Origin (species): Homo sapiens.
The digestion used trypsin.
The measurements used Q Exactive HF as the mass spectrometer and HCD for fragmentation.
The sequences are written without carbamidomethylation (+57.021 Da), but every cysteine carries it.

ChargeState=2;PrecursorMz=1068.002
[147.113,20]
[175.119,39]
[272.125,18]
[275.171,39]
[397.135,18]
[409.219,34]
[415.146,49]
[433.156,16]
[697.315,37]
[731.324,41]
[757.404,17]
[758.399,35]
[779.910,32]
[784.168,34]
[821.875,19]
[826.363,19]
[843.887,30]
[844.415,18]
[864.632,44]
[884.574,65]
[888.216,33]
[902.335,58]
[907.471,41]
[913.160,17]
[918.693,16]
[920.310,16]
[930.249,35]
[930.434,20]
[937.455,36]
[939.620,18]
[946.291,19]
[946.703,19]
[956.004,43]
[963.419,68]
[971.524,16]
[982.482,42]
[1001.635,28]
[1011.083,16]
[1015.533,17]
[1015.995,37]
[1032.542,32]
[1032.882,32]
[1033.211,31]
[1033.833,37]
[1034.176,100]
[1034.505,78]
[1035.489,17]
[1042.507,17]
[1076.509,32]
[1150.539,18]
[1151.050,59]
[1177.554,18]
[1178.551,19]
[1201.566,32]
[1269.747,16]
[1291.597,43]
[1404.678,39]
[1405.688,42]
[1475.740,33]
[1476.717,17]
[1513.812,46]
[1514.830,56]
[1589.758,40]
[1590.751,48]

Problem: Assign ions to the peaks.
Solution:
y1 147.11
y3 275.17
y7 697.32
y8 826.36
y9 963.42
y10 1076.51
y11 1177.55
y12 1291.60
y13 1404.68
y14 1475.74
y15 1589.76
b4 433.16
b7 731.32
b8 844.42
b4-H2O 415.15
y11 13C 1178.55
y13 13C 1405.69
y15 13C 1590.75

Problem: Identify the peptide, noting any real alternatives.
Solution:
#1 DDTTLNALNTLHESGYDAGK | 0.99

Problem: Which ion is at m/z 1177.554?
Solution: The peak at m/z 1177.554 comes from y11, that is, the last 11 residues (TLHESGYDAGK), charge 1+.

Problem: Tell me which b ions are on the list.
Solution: b4, b7 and b8.

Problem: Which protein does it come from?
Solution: Arginine-glutamic acid dipeptide repeats protein (RERE, Q9P2R6), residues 359 to 378.